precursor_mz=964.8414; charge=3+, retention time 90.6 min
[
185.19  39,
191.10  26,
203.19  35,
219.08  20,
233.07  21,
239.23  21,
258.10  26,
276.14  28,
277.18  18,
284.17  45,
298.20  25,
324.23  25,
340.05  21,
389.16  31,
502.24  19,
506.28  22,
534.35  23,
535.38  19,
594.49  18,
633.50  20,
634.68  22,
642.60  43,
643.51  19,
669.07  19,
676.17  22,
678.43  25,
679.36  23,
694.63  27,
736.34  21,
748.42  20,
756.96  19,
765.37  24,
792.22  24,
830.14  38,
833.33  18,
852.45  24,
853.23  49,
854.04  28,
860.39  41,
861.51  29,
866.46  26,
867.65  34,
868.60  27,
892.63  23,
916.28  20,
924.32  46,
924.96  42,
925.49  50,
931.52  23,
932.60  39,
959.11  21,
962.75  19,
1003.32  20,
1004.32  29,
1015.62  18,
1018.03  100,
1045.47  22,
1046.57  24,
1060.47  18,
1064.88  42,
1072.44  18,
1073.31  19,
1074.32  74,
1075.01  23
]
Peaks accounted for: b2 185.19; y2-H2O 258.10; y2 276.14; b3 284.17; y3 389.16; y4 502.24; b5 534.35; b11(2+) 594.49; y10(2+) or b12(2+) 642.60; y12(2+) 748.42; b7 765.37; y14(2+) 853.23; b17(2+) 924.32; y7 932.60; prec-H2O(3+) 959.11; y8 1045.47; y18(2+) 1064.88; b10 1072.44; b19(2+) 1074.32
ID: LAVIHC(+57.02)AGYSDPILVHTLWQ(+0.98)DIIEK
Estimated probability: 70%
Not ruled out: LAVIHC(+57.02)AGYSDPILVHTLWQDIIEK picked at isotope +1, probability 25%
The extra dalton could be deamidation or an isotope peak.
Protein: Nuclear pore complex protein Nup155 (Nup155, Q99P88) | Species: Mus musculus

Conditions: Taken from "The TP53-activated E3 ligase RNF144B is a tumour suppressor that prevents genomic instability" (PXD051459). This sample is of Mus musculus origin. Sample details: material: oncogene-expressing (E1A, HRas G12V) mouse embryonic fibroblasts; genotype: Rnf144b knockdown (shRNA); medium: DMEM with 10% FBS. Digestion: trypsin. The spectra come from Orbitrap Eclipse, and fragmentation was by HCD. Low-resolution MS/MS; allow 0.5 m/z on fragment masses.